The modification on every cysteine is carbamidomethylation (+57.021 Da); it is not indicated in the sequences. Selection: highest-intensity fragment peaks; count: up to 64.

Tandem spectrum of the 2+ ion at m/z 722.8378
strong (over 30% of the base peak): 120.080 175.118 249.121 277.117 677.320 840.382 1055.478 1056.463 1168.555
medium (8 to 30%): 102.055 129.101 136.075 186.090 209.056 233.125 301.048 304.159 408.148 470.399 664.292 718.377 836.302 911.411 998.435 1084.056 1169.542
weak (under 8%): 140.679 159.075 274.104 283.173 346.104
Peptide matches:
1) FEIGSAYPFEER (high)
Mods: none | Calculated mass: 1443.6670 Da | Error: -4.1 ppm | Bonds covered: 7 of 11 | Species: Nitrospira moscoviensis | Residues the ladder does not order: F1-E2, G4-S5, P8-E10
Peak labels: 102.055 -> imm(E); 120.080 -> imm(F); 136.075 -> imm(Y); 159.075 -> internal-SA; 175.118 -> y1; 249.121 -> a2; 277.117 -> b2; 304.159 -> y2; 677.320 -> y5; 840.382 -> y6; 911.411 -> y7; 1055.478 -> y9; 1168.555 -> y10

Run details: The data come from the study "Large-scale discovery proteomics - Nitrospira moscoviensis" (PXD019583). The origin of the sample is Nitrospira moscoviensis. Conditions of this sample: run type: fraction series; strain: M-1; genome: NZ_CP011801.1; material: cells; medium: NOB mineral salts medium with nitrite; setting: membrane bioreactor, steady state; extract: soluble protein fraction, high pH reversed-phase fractionated; fraction: high pH fraction 4. Protein digestion was performed with trypsin. Run on Q Exactive.